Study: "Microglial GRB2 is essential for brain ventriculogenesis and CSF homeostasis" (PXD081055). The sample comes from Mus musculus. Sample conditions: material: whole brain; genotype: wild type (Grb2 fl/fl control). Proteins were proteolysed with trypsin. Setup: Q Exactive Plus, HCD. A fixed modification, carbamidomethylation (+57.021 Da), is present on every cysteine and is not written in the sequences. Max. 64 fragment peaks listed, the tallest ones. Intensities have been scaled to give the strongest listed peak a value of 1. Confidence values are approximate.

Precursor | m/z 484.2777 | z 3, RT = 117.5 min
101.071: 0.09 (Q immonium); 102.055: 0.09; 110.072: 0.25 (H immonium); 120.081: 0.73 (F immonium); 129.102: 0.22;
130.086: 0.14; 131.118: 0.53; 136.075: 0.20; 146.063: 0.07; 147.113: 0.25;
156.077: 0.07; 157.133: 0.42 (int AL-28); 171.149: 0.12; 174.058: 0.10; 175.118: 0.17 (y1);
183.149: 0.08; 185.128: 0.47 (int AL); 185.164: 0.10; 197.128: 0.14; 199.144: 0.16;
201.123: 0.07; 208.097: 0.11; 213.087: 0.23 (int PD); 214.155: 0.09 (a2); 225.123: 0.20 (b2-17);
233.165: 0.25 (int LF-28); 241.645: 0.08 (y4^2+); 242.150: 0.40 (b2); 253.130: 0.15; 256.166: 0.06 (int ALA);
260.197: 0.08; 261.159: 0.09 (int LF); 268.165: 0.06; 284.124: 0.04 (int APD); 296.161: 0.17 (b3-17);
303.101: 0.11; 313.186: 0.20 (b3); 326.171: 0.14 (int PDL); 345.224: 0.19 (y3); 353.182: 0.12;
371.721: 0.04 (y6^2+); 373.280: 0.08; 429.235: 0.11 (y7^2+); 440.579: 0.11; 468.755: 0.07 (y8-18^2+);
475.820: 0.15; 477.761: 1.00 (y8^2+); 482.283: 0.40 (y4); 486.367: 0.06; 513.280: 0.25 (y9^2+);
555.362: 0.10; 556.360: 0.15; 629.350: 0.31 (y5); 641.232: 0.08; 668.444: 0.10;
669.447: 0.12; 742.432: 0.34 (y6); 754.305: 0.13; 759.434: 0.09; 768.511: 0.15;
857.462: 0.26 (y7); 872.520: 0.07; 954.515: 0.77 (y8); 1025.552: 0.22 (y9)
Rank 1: LQALAPDLFHGLR [0.99]
Theoretical neutral mass: 1449.8092 Da | Mass error: +1.4 ppm | Intensity explained: 65% | Protein match: Leucine-rich repeat transmembrane neuronal protein 1 (Lrrtm1, Q8K377) | Location: 149-161 | Taxon: Mus musculus | Observed mass: 1449.811 Da